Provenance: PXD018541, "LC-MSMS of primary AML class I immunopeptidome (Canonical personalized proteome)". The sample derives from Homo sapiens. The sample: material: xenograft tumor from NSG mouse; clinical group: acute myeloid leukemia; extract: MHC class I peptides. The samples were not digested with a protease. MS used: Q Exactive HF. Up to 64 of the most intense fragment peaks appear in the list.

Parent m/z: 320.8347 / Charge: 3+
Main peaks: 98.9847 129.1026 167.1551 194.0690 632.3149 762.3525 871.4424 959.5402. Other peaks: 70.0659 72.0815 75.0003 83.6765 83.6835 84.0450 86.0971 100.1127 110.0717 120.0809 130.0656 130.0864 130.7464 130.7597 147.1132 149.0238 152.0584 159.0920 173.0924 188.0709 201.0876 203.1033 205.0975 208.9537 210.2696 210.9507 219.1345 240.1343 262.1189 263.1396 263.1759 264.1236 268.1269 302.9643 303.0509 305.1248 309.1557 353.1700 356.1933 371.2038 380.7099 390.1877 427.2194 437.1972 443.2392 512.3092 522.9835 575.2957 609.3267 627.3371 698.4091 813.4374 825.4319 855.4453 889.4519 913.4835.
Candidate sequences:
1. AEKGGGKAGW (confidence 99%)
Mods: none
Mass error: -0.2 ppm
Intensity explained: 18%
Cleavages seen: 6 of 9
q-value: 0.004
Source protein: Protein Jumonji (JARID2, Q92833)
Position in protein: 542-551
Observed mass: 959.482 Da
Order not shown by the fragments: G5-A8
Annotation:
E-H2O immonium	84.0450
W immonium	159.0920
a_2	173.0924
b_2	201.0876
y_1	205.0975
y_2	262.1189
y_8²⁺	380.7099
y_4-H2O	443.2392
y_6	575.2957
y_7	632.3149
y_9-H2O	871.4424
y_9	889.4519